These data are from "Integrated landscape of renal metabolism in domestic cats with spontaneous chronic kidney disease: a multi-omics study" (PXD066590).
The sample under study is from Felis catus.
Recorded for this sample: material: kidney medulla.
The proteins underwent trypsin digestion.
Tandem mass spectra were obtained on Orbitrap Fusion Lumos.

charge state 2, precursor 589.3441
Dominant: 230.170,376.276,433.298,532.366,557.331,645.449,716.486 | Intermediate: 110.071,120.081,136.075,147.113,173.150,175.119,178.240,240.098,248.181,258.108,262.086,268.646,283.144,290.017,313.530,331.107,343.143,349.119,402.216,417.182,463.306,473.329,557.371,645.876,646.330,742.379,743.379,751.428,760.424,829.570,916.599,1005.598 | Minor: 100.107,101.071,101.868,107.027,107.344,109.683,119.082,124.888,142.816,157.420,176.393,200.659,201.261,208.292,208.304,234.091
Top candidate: TC[Carbamidomethyl]SIALVGK[TMT6plex], 0.99
Error: -0.2 ppm | Explained intensity: 48% | Bonds covered: 7 of 8 | Order taken from the database: T1-C2
Fragment matches:
| m/z | ion |
|---|---|
| 230.170 | tag ion |
| 234.091 | a2 |
| 262.086 | b2 |
| 331.107 | b3-H2O |
| 349.119 | b3 |
| 376.276 | y1 |
| 433.298 | y2 |
| 532.366 | y3 |
| 645.449 | y4 |
| 716.486 | y5 |
| 829.570 | y6 |
| 916.599 | y7 |